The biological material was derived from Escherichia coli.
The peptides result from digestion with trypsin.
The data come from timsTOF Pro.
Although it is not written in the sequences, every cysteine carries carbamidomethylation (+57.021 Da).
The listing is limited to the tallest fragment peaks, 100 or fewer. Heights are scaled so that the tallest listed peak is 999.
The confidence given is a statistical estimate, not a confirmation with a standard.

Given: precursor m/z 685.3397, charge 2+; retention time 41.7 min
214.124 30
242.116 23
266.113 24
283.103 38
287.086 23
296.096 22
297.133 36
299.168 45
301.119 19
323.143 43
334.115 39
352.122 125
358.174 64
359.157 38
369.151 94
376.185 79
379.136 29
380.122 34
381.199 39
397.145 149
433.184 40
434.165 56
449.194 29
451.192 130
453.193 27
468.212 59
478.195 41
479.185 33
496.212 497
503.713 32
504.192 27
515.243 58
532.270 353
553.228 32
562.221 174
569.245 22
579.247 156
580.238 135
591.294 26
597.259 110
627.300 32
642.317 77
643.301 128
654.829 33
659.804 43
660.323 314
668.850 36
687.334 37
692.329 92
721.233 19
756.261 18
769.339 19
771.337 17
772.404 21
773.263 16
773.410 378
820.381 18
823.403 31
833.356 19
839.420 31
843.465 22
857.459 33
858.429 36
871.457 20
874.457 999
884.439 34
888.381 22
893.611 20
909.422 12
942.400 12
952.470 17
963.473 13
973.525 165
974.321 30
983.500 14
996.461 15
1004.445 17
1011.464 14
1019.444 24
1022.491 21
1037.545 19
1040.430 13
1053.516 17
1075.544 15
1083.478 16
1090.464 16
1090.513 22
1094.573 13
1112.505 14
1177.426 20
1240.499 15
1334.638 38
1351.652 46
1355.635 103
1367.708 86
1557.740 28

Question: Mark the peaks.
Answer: 532.270: y5, 660.323: y6, 773.410: y7, 874.457: y8, 973.525: y9, 283.103: b3, 397.145: b4, 496.212: b5, 597.259: b6, 358.174: y3-H2O, 359.157: y3-NH3, 515.243: y5-NH3, 642.317: y6-H2O, 643.301: y6-NH3, 379.136: b4-H2O, 380.122: b4-NH3, 479.185: b5-NH3, 579.247: b6-H2O, 580.238: b6-NH3, 692.329: b7-H2O, 1090.513: b11-H2O, 369.151: a4, 299.168: internal LQG

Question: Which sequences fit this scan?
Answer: [Gln->pyro-Glu]-QGNNVTLQGVNDK
Certainty: 99%

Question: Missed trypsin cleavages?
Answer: Zero missed sites.

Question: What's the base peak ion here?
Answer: The signal at m/z 874.457 is annotated y8: the last 8 residues (TLQGVNDK), charge 1+.

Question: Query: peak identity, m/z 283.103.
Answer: m/z 283.103: b3, the first 3 residues (QGN), charge 1+.

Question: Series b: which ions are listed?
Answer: b3, b4, b5 and b6.